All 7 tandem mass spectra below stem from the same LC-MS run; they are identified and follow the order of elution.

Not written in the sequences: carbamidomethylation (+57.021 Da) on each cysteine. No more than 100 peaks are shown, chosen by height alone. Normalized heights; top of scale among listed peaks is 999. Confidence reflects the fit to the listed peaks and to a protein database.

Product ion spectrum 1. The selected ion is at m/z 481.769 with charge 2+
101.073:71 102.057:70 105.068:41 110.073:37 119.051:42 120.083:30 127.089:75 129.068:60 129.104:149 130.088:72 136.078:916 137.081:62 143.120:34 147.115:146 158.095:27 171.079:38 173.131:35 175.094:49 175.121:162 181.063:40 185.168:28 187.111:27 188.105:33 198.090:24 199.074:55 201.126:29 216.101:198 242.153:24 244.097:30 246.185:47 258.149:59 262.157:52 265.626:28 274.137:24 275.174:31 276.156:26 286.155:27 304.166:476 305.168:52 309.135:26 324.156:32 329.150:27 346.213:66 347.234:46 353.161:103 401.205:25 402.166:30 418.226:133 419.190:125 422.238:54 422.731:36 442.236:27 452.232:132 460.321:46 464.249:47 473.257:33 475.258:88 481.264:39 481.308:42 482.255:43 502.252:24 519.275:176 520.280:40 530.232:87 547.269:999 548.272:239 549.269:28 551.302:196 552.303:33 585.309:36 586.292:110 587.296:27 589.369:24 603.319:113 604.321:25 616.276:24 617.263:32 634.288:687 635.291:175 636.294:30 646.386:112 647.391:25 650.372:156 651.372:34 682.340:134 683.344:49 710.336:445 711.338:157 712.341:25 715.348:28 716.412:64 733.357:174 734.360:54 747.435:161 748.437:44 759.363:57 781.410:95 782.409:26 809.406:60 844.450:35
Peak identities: [(147.12, "y1"), (246.19, "y2"), (347.23, "y3"), (460.32, "y4"), (589.37, "y5"), (646.39, "y6"), (747.44, "y7"), (216.10, "b2"), (129.10, "y1-H2O"), (130.09, "y1-NH3"), (844.45, "y8-NH3"), (422.24, "y8-H2O(2+)"), (422.73, "y8-NH3(2+)"), (198.09, "b2-H2O"), (199.07, "b2-NH3"), (188.11, "a2"), (473.26, "parent-NH3(2+)"), (102.06, "immonium E"), (647.39, "y6+i"), (748.44, "y7+i")]
Interpretation: TNTGELTVK
P(correct): 0.90
Competing matches: none found

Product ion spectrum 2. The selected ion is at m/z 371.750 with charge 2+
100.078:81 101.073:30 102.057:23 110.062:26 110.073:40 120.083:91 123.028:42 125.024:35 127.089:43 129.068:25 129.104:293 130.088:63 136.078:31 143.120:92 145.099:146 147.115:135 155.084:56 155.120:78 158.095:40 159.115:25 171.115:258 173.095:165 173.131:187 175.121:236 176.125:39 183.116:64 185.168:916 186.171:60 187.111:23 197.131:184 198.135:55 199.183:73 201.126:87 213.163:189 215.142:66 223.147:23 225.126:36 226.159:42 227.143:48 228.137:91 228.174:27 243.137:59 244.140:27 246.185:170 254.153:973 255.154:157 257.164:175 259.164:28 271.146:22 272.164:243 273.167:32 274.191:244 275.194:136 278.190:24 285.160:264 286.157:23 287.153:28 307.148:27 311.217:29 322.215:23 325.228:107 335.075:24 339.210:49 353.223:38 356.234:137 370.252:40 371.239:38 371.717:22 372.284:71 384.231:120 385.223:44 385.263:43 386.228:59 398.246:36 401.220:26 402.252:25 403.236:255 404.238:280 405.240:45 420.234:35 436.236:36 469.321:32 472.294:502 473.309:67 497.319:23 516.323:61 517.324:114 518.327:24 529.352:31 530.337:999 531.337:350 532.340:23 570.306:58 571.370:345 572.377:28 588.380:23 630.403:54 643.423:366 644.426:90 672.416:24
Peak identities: [(147.12, "y1"), (246.19, "y2"), (530.34, "y6"), (643.42, "y7"), (322.22, "y7(2+)"), (213.16, "b2"), (384.23, "b5"), (497.32, "b6"), (129.10, "y1-H2O"), (130.09, "y1-NH3"), (228.17, "y2-H2O"), (185.17, "a2"), (356.23, "a5"), (469.32, "a6"), (228.14, "internal LGG"), (285.16, "internal LGGG"), (186.17, "a2+i"), (531.34, "y6+i"), (532.34, "y6+2i"), (644.43, "y7+i")]
Interpretation: VLGGGLVK
P(correct): 0.99
Competing matches: none found

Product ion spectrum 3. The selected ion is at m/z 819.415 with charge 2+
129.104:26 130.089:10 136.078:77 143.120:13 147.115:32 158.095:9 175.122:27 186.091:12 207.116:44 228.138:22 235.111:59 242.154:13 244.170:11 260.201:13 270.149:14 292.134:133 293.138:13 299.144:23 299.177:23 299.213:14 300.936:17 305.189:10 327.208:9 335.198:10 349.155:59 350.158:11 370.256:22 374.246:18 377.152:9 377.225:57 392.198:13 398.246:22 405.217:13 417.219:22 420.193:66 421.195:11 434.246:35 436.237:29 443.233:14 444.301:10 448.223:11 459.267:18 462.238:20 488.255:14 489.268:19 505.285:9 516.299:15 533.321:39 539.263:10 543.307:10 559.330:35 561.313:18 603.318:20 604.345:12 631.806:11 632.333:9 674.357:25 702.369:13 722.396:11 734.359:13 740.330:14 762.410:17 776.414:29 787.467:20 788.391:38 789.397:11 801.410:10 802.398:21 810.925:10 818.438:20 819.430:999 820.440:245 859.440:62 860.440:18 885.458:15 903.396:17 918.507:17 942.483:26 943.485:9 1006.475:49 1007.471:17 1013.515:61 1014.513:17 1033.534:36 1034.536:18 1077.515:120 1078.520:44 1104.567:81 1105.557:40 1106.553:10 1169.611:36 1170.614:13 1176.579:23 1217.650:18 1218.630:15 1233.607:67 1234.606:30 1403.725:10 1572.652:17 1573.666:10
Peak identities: [(147.12, "y1"), (260.20, "y2"), (374.25, "y3"), (489.27, "y4"), (603.32, "y5"), (674.36, "y6"), (788.39, "y7"), (859.44, "y8"), (1006.48, "y9"), (1077.52, "y10"), (539.26, "y10(2+)"), (1176.58, "y11"), (1233.61, "y12"), (1403.73, "y14"), (702.37, "y14(2+)"), (235.11, "b2"), (292.13, "b3"), (405.22, "b4"), (462.24, "b5"), (561.31, "b6"), (129.10, "y1-H2O"), (130.09, "y1-NH3"), (942.48, "y9-CH4SO"), (1013.52, "y10-CH4SO"), (1169.61, "y12-CH4SO"), (543.31, "b6-H2O"), (207.12, "a2"), (377.23, "a4"), (434.25, "a5"), (228.14, "internal GLG"), (242.15, "internal AGL"), (299.18, "internal AGLG"), (327.21, "internal GLGV"), (136.08, "immonium Y"), (293.14, "b3+i"), (789.40, "y7+i"), (860.44, "y8+i"), (943.49, "y9-CH4SO+i"), (1007.47, "y9+i"), (1014.51, "y10-CH4SO+i"), (1078.52, "y10+i"), (1170.61, "y12-CH4SO+i"), (1234.61, "y12+i")]
Interpretation: YAGLGVAM[Oxidation]ANANDNIK
P(correct): 0.99
Competing matches: none found

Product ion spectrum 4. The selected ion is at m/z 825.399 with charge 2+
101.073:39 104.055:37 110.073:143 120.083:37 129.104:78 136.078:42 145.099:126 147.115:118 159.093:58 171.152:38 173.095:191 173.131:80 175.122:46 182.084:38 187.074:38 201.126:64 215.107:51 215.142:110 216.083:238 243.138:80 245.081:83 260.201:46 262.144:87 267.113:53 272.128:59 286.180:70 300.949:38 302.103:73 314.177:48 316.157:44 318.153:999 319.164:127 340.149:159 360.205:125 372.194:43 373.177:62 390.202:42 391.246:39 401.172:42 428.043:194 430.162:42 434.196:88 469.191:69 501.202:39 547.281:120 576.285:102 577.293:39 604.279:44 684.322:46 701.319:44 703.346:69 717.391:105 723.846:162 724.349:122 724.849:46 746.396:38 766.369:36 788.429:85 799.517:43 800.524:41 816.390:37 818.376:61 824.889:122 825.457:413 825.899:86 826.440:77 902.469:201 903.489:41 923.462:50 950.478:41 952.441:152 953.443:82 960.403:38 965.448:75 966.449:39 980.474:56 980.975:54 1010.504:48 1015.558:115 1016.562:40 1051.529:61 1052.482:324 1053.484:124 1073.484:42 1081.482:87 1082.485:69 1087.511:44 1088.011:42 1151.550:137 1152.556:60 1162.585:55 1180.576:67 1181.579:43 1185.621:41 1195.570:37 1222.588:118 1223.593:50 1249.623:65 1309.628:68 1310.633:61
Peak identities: [(147.12, "y1"), (262.14, "y2"), (319.16, "y3"), (434.20, "y4"), (547.28, "y5"), (717.39, "y7"), (788.43, "y8"), (902.47, "y9"), (1015.56, "y10"), (1162.59, "y11"), (1249.62, "y12"), (215.11, "b2"), (272.13, "b3"), (401.17, "b4"), (129.10, "y1-H2O"), (373.18, "a4"), (816.39, "parent-H2O(2+)"), (104.06, "immonium M"), (1016.56, "y10+i")]
Interpretation: VDGESM[Oxidation]INAGILDGDK
P(correct): 0.99
Competing matches: none found

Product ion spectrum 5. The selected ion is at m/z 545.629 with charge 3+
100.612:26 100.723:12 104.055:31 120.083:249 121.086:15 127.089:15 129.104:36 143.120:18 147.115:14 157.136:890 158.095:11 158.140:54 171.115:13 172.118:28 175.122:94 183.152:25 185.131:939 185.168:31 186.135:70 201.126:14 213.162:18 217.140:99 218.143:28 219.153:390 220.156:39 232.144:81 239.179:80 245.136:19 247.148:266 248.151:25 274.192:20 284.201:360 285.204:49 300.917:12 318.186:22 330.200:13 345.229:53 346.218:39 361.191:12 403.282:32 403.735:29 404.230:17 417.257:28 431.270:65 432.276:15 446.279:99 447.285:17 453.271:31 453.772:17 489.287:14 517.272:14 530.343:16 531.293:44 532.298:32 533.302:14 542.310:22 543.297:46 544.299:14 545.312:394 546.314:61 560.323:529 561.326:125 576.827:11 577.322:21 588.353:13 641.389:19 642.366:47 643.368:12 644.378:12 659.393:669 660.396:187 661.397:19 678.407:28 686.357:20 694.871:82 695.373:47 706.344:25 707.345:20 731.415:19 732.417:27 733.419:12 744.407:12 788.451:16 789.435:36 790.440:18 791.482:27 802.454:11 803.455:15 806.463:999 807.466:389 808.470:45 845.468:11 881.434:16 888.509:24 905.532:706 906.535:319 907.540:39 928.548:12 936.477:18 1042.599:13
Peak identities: [(175.12, "y1"), (678.41, "y5"), (791.48, "y6"), (928.55, "y7"), (1042.60, "y8"), (694.87, "y11(2+)"), (744.41, "y12(2+)"), (247.15, "b2"), (158.10, "y1-NH3"), (577.32, "y9-NH3(2+)"), (686.36, "y11-NH3(2+)"), (219.15, "a2"), (104.06, "immonium M"), (120.08, "immonium F"), (121.09, "immonium F+i"), (220.16, "a2+i"), (248.15, "b2+i"), (695.37, "y11(2+)+i")]
Interpretation: FVSMQNHLNLLYR
P(correct): 0.99
Competing matches: none found
Likely also present: AIVFVNTIGR, charge 2, m/z 545.33; its peaks: b2 185.13, y2 232.14, b3 284.20, y3 345.23, b4 431.27, y4 446.28, b5 530.34, y5 560.32, y6 659.39, y7 806.46, y8 905.53

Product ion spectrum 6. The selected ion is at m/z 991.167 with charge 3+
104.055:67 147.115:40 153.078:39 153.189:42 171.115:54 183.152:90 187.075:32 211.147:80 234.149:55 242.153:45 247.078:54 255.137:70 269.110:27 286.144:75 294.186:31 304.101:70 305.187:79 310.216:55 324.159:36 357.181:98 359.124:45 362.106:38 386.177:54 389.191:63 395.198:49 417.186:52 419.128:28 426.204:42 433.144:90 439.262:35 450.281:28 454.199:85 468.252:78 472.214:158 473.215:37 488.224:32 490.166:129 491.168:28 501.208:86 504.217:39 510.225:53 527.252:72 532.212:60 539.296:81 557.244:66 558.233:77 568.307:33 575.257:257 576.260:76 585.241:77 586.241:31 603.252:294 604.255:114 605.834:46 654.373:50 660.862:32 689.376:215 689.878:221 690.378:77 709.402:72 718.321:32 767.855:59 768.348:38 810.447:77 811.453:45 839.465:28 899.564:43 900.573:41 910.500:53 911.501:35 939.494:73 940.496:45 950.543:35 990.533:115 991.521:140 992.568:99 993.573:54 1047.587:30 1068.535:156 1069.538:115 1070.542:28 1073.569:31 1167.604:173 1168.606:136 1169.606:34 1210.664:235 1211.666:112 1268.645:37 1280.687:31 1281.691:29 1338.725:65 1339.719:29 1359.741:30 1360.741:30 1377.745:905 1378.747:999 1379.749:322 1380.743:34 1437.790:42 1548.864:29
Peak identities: [(950.54, "y8"), (1210.66, "y10"), (605.83, "y10(2+)"), (1338.73, "y11"), (1437.79, "y12"), (269.11, "b2"), (488.22, "b9(2+)"), (718.32, "b14(2+)"), (767.86, "b15(2+)"), (660.86, "y11-H2O(2+)"), (104.06, "immonium M"), (1211.67, "y10+i"), (1339.72, "y11+i")]
Interpretation: MHYAITNSGGMSANVVQPYAEVSYLIR
P(correct): 0.90
Competing matches: none found
Likely also present: ADMDGLPIVEETGLAYASK, charge 2, m/z 990.50; its peaks: y1 147.12, b2 187.08, y2 234.15, y3 305.19, b4 433.14, y4 468.25, b5 490.17, b6 603.25, y7 709.40, y8 810.45, y9 939.49, y10 1068.54, y11 1167.60, y12 1280.69, y13 1377.75

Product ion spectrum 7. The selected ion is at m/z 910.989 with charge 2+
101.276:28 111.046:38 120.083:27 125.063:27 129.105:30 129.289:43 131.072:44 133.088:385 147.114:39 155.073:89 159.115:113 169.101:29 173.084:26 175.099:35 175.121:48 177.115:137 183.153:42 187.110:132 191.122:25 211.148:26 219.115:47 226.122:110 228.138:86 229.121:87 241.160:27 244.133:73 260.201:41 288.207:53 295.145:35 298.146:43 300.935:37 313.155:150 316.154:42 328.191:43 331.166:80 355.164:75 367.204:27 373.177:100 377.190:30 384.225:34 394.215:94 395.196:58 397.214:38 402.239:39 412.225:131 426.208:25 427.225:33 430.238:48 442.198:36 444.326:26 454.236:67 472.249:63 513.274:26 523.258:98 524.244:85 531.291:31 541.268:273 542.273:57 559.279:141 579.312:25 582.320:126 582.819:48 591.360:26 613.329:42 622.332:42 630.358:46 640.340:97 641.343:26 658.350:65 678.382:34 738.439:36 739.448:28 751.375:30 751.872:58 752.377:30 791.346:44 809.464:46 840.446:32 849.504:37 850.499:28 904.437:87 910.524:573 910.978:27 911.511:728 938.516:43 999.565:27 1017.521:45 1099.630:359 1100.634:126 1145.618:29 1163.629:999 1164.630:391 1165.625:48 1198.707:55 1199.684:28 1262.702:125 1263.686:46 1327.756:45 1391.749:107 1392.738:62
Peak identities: [(147.11, "y1"), (260.20, "y2"), (444.33, "y4"), (591.36, "y5"), (738.44, "y6"), (809.46, "y7"), (938.52, "y8"), (1163.63, "y10"), (582.32, "y10(2+)"), (1262.70, "y11"), (1391.75, "y12"), (187.11, "b2"), (244.13, "b3"), (331.17, "b4"), (430.24, "b5"), (559.28, "b6"), (658.35, "b7"), (129.11, "y1-H2O"), (1099.63, "y10-CH4SO"), (1145.62, "y10-H2O"), (1198.71, "y11-CH4SO"), (169.10, "b2-H2O"), (226.12, "b3-H2O"), (313.16, "b4-H2O"), (412.23, "b5-H2O"), (541.27, "b6-H2O"), (640.34, "b7-H2O"), (159.12, "a2"), (402.24, "a5"), (630.36, "a7"), (191.12, "internal AF-CO"), (219.12, "internal AF"), (229.12, "internal VE"), (298.15, "internal SVE-H2O"), (316.15, "internal SVE"), (328.19, "internal VEV"), (355.16, "internal PQE"), (373.18, "internal GSVE"), (454.24, "internal EVPQ"), (120.08, "immonium F"), (542.27, "b6-H2O+i"), (582.82, "y10(2+)+i"), (641.34, "b7-H2O+i"), (739.45, "y6+i"), (1100.63, "y10-CH4SO+i"), (1164.63, "y10+i"), (1165.63, "y10+2i")]
Interpretation: SVGSVEVPQEAFM[Oxidation]AILK
P(correct): 0.99
Competing matches: none found

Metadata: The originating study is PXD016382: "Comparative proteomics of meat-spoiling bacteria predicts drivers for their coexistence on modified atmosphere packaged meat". Proteolysis was carried out with trypsin. Instrument used: Q Exactive HF-X. Fragmentation used: HCD.